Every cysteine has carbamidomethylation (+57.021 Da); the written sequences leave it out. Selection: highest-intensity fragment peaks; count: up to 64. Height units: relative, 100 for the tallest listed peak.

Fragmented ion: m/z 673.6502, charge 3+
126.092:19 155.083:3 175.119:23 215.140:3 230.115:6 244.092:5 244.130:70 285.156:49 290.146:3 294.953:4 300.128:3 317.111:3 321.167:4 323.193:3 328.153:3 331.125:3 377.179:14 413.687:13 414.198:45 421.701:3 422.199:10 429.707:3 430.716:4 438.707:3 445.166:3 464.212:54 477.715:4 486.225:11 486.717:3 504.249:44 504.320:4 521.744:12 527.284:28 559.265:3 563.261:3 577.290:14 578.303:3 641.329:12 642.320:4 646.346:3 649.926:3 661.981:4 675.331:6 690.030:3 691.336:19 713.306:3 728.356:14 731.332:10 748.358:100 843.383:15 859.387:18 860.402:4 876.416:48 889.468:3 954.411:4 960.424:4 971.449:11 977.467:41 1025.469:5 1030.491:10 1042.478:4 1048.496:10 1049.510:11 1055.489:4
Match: (+42.01)-NKEINSDQATQGNISSDR - 99%
Modifications: acetylation on the N-terminus
Explained intensity: 74%
From protein: Sister chromatid cohesion protein PDS5 homolog A (PDS5A, Q29RF7)
Observed mass: 2017.929 Da
Order not fixed by the main ion series: N1-K2
Fragment assignments:
175.119	y1
290.146	y2
377.179	y3
464.212	y4
577.290	y5
691.336	y6
748.358	y7
876.416	y8
438.707	y8^2
977.467	y9
1048.496	y10
285.156	b2
414.198	b3
527.284	b4
641.329	b5
321.167	b5^2
728.356	b6
843.383	b7
422.199	b7^2
971.449	b8
486.225	b8^2
1042.478	b9
521.744	b9^2
731.332	y7-NH3
859.387	y8-NH3
429.707	y8-H2O^2
1030.491	y10-H2O
413.687	b7-NH3^2
954.411	b8-NH3
477.715	b8-NH3^2
563.261	b10-H2O^2
713.306	b13-NH3^2
230.115	internal TQ
244.092	internal DQ
300.128	internal QGN
317.111	internal NSD
331.125	internal SDQ
445.166	internal NSDQ

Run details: The sample is from Homo sapiens. Digestion enzyme: trypsin. Spectra were acquired by HCD fragmentation.